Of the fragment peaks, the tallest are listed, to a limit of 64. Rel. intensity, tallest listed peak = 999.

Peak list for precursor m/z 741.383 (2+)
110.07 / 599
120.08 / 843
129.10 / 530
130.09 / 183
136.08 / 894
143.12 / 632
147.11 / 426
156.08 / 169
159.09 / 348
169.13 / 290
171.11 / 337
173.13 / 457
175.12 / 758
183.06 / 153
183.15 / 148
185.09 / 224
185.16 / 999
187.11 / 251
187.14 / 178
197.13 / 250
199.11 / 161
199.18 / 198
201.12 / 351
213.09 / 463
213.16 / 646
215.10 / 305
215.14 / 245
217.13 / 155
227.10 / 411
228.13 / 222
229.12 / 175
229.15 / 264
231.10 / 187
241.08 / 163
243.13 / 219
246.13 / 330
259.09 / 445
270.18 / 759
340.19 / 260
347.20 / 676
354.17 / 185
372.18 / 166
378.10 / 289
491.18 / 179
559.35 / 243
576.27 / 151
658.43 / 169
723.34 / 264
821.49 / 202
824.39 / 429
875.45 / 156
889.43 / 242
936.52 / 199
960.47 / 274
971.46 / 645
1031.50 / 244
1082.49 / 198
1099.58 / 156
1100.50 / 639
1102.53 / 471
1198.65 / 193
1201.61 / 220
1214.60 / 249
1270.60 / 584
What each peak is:
175.12  y1
559.35  y5
658.43  y6
821.49  y7
936.52  y8
1099.58  y9
1214.60  y10
171.11  b2
143.12  a2
136.08  imm(Y)
Best candidate: GIPDYDYVIGTLR
ID confidence: 0.99
Alternatives: none
PTMs: none
Calculated mass: 1480.7562 Da
Residues whose order the peaks leave open: G1-I2, I9-L12

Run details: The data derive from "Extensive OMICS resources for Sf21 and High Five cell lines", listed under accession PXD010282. Organisms in this study: Spodoptera frugiperda and Trichoplusia ni. Sample conditions: strain: Sf21; material: cells; extract: tryptic peptides, high pH reversed-phase prefractionated; method: MaxQuant Andromeda peak list, HCD FTMS. Proteins were proteolysed with trypsin. Multiply charged fragments may be listed at their singly charged m/z, since the data were charge-deconvoluted.